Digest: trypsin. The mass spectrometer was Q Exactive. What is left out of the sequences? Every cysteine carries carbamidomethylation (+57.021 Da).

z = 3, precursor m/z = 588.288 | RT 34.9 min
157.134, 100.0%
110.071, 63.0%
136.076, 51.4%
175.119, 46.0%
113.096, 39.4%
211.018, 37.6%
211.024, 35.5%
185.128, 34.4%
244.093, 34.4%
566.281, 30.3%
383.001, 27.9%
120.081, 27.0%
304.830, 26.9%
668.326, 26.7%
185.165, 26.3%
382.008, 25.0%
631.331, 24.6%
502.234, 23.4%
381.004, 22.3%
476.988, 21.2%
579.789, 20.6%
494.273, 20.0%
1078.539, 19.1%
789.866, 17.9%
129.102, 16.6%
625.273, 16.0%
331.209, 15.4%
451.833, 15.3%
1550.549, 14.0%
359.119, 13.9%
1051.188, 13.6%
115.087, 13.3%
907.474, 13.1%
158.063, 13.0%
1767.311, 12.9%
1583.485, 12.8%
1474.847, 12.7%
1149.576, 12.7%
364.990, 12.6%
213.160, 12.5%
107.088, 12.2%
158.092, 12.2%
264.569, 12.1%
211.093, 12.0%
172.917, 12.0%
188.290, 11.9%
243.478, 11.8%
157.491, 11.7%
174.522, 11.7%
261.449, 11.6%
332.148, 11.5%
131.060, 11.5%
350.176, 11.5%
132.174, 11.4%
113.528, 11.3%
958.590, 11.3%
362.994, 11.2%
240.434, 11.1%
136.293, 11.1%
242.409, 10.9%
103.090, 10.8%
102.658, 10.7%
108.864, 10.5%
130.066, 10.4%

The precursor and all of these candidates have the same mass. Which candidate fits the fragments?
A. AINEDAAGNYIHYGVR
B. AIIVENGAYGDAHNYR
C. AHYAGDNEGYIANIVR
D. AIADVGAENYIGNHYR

(A)
Matched b and y ions by option: 10 for A, 3 for B, 1 for C and 3 for D.

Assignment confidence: 0.99
Annotated peaks: 110.071 imm H | 136.076 imm Y | 157.134 a2 | 158.092 y1-NH3 | 175.119 y1 | 185.128 b2 | 331.209 y3 | 359.119 int. NED | 494.273 y4 | 631.331 y5 | 668.326 y12^2+ | 789.866 y14^2+ | 907.474 y7 | 1078.539 y9 | 1149.576 y10